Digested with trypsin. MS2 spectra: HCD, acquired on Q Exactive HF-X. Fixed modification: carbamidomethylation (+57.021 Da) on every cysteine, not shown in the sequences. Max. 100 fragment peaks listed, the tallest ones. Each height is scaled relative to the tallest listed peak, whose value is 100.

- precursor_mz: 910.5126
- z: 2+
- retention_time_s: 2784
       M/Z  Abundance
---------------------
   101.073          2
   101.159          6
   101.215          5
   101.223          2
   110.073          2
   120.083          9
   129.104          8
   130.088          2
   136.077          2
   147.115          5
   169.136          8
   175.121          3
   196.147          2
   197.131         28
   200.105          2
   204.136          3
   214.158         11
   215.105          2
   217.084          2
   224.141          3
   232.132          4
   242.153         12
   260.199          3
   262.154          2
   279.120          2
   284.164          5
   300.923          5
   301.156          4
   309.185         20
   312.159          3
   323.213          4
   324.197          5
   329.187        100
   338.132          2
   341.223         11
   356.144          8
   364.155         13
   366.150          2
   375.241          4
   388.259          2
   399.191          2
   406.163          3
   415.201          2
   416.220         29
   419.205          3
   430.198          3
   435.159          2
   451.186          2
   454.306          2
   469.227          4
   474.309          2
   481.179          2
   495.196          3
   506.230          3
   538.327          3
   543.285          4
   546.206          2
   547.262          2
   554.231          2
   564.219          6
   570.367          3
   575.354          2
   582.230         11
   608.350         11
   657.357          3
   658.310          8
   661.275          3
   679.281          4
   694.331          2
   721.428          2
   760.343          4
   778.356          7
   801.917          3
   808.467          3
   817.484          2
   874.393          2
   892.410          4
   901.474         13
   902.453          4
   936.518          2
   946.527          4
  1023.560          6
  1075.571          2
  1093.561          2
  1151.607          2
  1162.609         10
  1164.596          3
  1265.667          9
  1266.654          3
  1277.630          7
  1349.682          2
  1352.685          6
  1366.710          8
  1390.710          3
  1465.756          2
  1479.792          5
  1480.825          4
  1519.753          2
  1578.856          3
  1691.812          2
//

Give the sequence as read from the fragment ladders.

Precursor m/z = 910.5126, charge = 2+, neutral mass = 1819.011 Da.

From the C-terminus, the y series, with water plus one proton (19.018) as its origin:
y1 147.115: +128.097 = K
y2 260.199: +113.084 = L/I
y3 388.259: +128.060 = Q
y5 608.350: +220.091 = a gap that could be G + Y
y6 721.428: +113.078 = L/I
y7 808.467: +87.039 = S
y8 936.518: +128.051 = Q
y9 1023.560: +87.042 = S
y10 1151.607: +128.047 = Q
y11 1265.667: +114.060 = N
y12 1366.710: +101.043 = T
y13 1479.792: +113.082 = L/I
y14 1578.856: +99.064 = V
Subtract the last y ion from the whole peptide (MH+): 241.16 = a gap that could be K + L/I, or L/I + Q

In the b series, reading runs from the N-terminus and begins at a proton (1.007):
b2 242.153: +241.146 = a gap that could be L/I + Q
b3 341.223: +99.070 = V
b4 454.306: +113.083 = L/I

From these steps alone: {241.146}VLTNQSQSL{220.091}QLK. Read L as L or I.

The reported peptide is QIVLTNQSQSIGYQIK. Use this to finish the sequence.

241.146 Da is QI, whose residues add up to 241.143.
220.091 Da is GY, whose residues add up to 220.085.
Total: 1818.984 Da calculated, 1819.011 Da from the precursor.

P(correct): 99%
Identified fragments: a1 at 101.07, y1-H2O at 129.10, y1-NH3 at 130.09, imm(Y) at 136.08, y1 at 147.12, a2 at 214.16, b2-H2O at 224.14, b2 at 242.15, y2 at 260.20, b3-H2O at 323.21, b3-NH3 at 324.20, internal-LTN at 329.19, b3 at 341.22, y3 at 388.26, internal-SQSI at 416.22, b4 at 454.31, b5-NH3 at 538.33, y5 at 608.35, y6 at 721.43, y7 at 808.47, y8 at 936.52, y9 at 1023.56, y10 at 1151.61, y11 at 1265.67, y12-NH3 at 1349.68, y12 at 1366.71, y13 at 1479.79, y14 at 1578.86
Likely also present: KGDELDSEEELTVLSR/2 at m/z 910.46, with y1 at 175.12, y2 at 262.15, b3 at 301.16, y3 at 375.24, b4 at 430.20, y4 at 474.31, b5 at 543.29, y5 at 575.35, b6 at 658.31, y7 at 817.48, b8 at 874.39, y8 at 946.53, y9 at 1075.57, y10 at 1162.61, y11 at 1277.63, y15 at 1691.81